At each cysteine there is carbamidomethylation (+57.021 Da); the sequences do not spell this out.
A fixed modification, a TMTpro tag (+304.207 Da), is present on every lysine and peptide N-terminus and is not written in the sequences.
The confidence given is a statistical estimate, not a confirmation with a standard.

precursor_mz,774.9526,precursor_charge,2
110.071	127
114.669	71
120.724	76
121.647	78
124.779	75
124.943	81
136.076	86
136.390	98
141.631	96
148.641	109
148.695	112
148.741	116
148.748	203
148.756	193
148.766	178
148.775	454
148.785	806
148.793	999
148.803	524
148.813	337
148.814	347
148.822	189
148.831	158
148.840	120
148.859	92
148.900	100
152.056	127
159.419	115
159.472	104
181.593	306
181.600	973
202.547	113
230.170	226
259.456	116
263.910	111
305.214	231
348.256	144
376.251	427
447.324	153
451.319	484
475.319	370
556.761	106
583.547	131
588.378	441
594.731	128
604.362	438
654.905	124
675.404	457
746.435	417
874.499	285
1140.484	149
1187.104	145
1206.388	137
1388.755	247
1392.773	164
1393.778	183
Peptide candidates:
- AVEAAQSHK 99%
Modified residues: only the fixed ones | Precursor mass error: -0.7 ppm | Matched intensity: 30% | Bond coverage: 8 of 8 | Protein match: Alanine aminotransferase 2 (Gpt2, Q8BGT5) | Residues: 450-458
Ions assigned: 110.071: immonium H, 305.214: cleaved tag, 348.256: a1, 376.251: b1, 447.324: a2, 451.319: y1, 475.319: b2, 588.378: y2, 604.362: b3, 675.404: b4, 746.435: b5, 874.499: b6

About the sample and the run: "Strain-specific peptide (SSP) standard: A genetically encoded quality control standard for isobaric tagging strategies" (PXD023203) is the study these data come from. Sample species: Mus musculus. Sample details: material: liver; mixed channels: liver from 8 mouse strains (129S1/SvImJ, A/J, C57BL/6J, CAST/EiJ, NOD/ShiLtJ, NZO/HlLtJ, PWK/PhJ, WSB/EiJ). Proteins were cut into peptides with trypsin. Acquisition: HCD on Orbitrap Eclipse.